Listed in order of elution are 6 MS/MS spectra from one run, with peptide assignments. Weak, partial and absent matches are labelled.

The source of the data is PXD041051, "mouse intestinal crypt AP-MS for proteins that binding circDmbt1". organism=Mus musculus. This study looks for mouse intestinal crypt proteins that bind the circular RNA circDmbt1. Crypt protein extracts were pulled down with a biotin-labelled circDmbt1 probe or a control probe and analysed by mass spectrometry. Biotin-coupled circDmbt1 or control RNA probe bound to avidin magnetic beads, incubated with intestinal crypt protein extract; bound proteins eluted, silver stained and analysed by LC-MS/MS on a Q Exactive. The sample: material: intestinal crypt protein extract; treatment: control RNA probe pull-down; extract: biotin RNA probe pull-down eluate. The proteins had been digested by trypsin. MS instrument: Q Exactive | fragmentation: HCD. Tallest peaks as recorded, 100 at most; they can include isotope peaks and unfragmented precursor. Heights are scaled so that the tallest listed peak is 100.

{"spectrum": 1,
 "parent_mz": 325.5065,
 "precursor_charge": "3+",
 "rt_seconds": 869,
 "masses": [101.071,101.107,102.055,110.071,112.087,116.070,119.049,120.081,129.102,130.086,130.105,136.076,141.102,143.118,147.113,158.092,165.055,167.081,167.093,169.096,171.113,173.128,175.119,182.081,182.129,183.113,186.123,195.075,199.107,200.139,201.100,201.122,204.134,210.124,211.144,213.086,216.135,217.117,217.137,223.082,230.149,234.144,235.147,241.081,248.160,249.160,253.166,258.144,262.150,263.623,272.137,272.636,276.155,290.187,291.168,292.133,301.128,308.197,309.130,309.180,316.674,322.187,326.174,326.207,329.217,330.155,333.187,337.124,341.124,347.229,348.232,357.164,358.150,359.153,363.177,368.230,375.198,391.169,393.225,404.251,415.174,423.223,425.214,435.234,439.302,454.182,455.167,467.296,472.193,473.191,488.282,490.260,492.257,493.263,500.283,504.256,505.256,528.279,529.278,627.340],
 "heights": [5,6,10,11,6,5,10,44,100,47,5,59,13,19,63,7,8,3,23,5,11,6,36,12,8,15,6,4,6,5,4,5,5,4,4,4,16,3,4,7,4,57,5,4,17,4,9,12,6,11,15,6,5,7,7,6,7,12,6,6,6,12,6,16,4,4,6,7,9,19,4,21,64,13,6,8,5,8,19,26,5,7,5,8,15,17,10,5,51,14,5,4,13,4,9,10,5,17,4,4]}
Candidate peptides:
1) [+57.0215]-YHNVGLSK [uncertain, 50%]
2) YH[+57.0215]NVGLSK [outside chance, 25%]
Same sequence; the site is what is uncertain.
Peaks accounted for for the leading candidate:
* 101.107 = K immonium
* 110.071 = H immonium
* 129.102 = y1-H2O+
* 130.086 = y1-NH3+
* 130.105 = y1-H2O+ 13C
* 136.076 = Y immonium
* 147.113 = y1+
* 216.135 = y2-H2O+
* 217.117 = y2-NH3+
* 217.137 = y2-H2O+ 13C
* 234.144 = y2+
* 235.147 = y2+ 13C
* 258.144 = internal GLS
* 329.217 = y3-H2O+
* 330.155 = a2+
* 347.229 = y3+
* 348.232 = y3+ 13C
* 358.150 = b2+
* 359.153 = b2+ 13C
* 404.251 = y4+
* 454.182 = b3-H2O+
* 455.167 = b3-NH3+
* 472.193 = b3+

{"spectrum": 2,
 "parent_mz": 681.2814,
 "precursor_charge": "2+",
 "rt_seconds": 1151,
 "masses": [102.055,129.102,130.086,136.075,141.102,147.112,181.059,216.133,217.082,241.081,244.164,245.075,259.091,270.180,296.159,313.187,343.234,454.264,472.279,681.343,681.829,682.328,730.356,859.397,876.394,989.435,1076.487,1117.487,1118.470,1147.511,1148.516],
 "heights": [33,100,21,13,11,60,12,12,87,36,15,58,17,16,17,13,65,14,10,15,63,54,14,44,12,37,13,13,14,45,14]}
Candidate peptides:
1) DEEEEEEEPVK [secure, 99%]
Peaks accounted for:
* 102.055 = E immonium
* 129.102 = y1-H2O+
* 130.086 = y1-NH3+
* 147.112 = y1+
* 217.082 = a2+
* 241.081 = internal EE-H2O
* 245.075 = b2+
* 259.091 = internal EE
* 343.234 = y3+
* 454.264 = y4-H2O+
* 472.279 = y4+
* 730.356 = y6+
* 859.397 = y7+
* 1117.487 = y9+

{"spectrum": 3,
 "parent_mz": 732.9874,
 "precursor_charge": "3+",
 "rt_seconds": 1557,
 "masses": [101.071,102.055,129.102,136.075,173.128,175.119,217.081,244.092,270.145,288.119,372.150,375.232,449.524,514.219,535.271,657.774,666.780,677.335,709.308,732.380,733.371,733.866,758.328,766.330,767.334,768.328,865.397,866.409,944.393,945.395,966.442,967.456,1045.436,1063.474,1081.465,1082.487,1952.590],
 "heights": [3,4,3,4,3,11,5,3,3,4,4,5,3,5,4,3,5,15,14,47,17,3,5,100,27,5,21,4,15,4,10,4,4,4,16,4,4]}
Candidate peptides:
1) AGNEKEEGETADTVGC[+71.0371]C[+57.0215]SLR [probable, 90%]
Peaks accounted for:
* 101.071 = a2+
* 102.055 = E immonium
* 175.119 = y1+
* 217.081 = internal DT
* 244.092 = internal NE
* 288.119 = internal GET
* 372.150 = b4+
* 375.232 = y3+
* 514.219 = b10-H2O++
* 535.271 = y4+
* 657.774 = b13-H2O++
* 666.780 = b13++
* 709.308 = y5+
* 758.328 = b7+
* 766.330 = y6+
* 767.334 = y6+ 13C
* 865.397 = y7+
* 944.393 = b9+
* 945.395 = b9+ 13C
* 966.442 = y8+
* 1045.436 = b10+
* 1081.465 = y9+

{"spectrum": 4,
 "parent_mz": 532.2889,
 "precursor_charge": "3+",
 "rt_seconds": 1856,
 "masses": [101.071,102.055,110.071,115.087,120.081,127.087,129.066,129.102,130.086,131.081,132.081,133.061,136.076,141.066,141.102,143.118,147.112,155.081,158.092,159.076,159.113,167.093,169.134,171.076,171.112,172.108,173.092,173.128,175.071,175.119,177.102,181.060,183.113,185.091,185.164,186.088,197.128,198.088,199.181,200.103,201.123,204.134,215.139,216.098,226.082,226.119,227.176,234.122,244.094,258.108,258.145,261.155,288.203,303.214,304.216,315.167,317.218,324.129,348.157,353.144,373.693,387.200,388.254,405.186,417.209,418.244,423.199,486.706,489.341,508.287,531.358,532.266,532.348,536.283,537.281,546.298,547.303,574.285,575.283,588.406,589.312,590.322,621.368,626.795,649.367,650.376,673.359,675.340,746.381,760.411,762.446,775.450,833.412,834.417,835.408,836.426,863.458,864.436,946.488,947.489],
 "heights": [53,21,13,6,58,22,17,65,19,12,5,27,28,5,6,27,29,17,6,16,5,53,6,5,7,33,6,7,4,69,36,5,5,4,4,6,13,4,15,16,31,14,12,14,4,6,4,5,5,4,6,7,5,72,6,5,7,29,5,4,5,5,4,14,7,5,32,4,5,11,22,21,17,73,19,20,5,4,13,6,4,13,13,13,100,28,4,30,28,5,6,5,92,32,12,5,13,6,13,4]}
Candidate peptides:
1) [+57.0215]-HEVLLISAEQDKR [uncertain, 45%]
2) H[+57.0215]EVLLISAEQDKR [uncertain, 40%]
Same sequence; the site is what is uncertain.
Peaks accounted for for the leading candidate:
* 101.071 = Q immonium
* 102.055 = E immonium
* 110.071 = H immonium
* 131.081 = internal SA-CO
* 141.066 = internal SA-H2O
* 158.092 = y1-NH3+
* 159.076 = internal SA
* 167.093 = a1+
* 173.128 = internal IS-CO
* 175.119 = y1+
* 183.113 = internal IS-H2O
* 199.181 = internal LL-CO
* 201.123 = internal IS
* 216.098 = internal QD-CO
* 227.176 = internal LL
* 244.094 = internal QD
* 258.108 = internal EQ
* 303.214 = y2+
* 304.216 = y2+ 13C
* 324.129 = b2+
* 373.693 = y6++
* 405.186 = b3-H2O+
* 417.209 = y7++
* 418.244 = y3+
* 423.199 = b3+
* 508.287 = a4+
* 536.283 = b4+
* 537.281 = b4+ 13C
* 546.298 = y4+
* 547.303 = y4+ 13C
* 589.312 = b10++
* 621.368 = a5+
* 649.367 = b5+
* 650.376 = b5+ 13C
* 675.340 = y5+
* 746.381 = y6+
* 762.446 = b6+
* 833.412 = y7+
* 834.417 = y7+ 13C
* 946.488 = y8+
* 947.489 = y8+ 13C

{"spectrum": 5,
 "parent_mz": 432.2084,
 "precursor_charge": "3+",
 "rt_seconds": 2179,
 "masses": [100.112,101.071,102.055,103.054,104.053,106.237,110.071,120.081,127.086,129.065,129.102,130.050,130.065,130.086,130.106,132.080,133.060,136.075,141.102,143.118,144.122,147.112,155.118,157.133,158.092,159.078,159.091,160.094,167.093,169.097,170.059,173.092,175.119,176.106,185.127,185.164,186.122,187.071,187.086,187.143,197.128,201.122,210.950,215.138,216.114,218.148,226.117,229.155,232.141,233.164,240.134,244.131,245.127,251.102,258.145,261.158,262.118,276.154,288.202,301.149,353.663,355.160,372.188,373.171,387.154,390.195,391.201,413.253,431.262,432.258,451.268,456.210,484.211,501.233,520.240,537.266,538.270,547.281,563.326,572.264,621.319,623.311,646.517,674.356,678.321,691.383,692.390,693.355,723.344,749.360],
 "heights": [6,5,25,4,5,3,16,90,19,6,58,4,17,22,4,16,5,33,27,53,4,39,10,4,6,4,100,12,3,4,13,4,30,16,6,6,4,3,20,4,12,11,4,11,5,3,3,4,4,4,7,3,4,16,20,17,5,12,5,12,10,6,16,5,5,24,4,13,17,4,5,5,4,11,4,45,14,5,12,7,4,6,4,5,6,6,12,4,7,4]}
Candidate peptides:
1) [+57.0215]-KDAEAWFNEK [favoured, 75%]
Peaks accounted for:
* 102.055 = E immonium
* 120.081 = F immonium
* 129.102 = y1-H2O+
* 130.086 = y1-NH3+
* 147.112 = y1+
* 159.078 = internal DA-CO
* 159.091 = W immonium
* 160.094 = W immonium 13C
* 186.122 = b1+
* 187.071 = internal DA
* 187.086 = y3-NH3++
* 258.145 = y2-H2O+
* 262.118 = internal FN
* 276.154 = y2+
* 301.149 = b2+
* 353.663 = y5-NH3++
* 355.160 = b3-NH3+
* 372.188 = b3+
* 373.171 = y3-NH3+
* 390.195 = y3+
* 391.201 = y3+ 13C
* 484.211 = b4-NH3+
* 501.233 = b4+
* 520.240 = y4-NH3+
* 537.266 = y4+
* 538.270 = y4+ 13C
* 572.264 = b5+
* 723.344 = y5+

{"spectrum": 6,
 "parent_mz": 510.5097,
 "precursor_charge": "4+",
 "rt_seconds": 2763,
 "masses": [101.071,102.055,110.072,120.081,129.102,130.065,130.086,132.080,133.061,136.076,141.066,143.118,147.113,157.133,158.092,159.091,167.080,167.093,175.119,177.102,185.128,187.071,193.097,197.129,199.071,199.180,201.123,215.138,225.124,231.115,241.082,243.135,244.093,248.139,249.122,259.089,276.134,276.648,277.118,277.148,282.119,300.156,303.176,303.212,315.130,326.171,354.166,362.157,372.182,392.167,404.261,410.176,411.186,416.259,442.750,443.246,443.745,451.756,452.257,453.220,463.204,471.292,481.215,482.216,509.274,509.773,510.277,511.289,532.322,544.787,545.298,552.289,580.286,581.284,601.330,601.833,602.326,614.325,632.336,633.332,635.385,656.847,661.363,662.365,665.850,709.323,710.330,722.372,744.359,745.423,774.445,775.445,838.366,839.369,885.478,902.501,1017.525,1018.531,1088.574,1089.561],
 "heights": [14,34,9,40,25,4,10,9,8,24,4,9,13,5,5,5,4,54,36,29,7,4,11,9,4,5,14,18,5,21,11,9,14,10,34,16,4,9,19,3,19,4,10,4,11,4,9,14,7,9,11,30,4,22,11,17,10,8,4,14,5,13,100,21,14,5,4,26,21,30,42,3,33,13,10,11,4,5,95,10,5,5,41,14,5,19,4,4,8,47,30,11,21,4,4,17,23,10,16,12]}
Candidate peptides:
1) H[+57.0215]SQAVEELADQLEQTKR [uncertain, 45%]
2) [+57.0215]-HSQAVEELADQLEQTKR [outside chance, 30%]
Same sequence; the site is what is uncertain.
Peaks accounted for for the leading candidate:
* 101.071 = Q immonium
* 102.055 = E immonium
* 110.072 = H immonium
* 157.133 = internal LA-CO
* 158.092 = y1-NH3+
* 167.093 = a1+
* 175.119 = y1+
* 185.128 = internal LA
* 187.071 = internal AD
* 215.138 = internal EL-CO
* 225.124 = internal EL-H2O
* 243.135 = internal EL
* 244.093 = internal DQ
* 282.119 = b2+
* 300.156 = internal AVE
* 303.212 = y2+
* 315.130 = internal ADQ
* 392.167 = b3-H2O+
* 404.261 = y3+
* 410.176 = b3+
* 442.750 = y7-H2O++
* 443.246 = y7-NH3++
* 443.745 = y7-NH3++ 13C
* 451.756 = y7++
* 452.257 = y7++ 13C
* 453.220 = a4+
* 463.204 = b4-H2O+
* 481.215 = b4+
* 482.216 = b4+ 13C
* 532.322 = y4+
* 544.787 = y9++
* 552.289 = a5+
* 580.286 = b5+
* 581.284 = b5+ 13C
* 601.330 = y10++
* 601.833 = y10++ 13C
* 656.847 = y11-H2O++
* 661.363 = y5+
* 662.365 = y5+ 13C
* 665.850 = y11++
* 709.323 = b6+
* 710.330 = b6+ 13C
* 774.445 = y6+
* 775.445 = y6+ 13C
* 838.366 = b7+
* 839.369 = b7+ 13C
* 885.478 = y7-NH3+
* 902.501 = y7+
* 1017.525 = y8+
* 1018.531 = y8+ 13C
* 1088.574 = y9+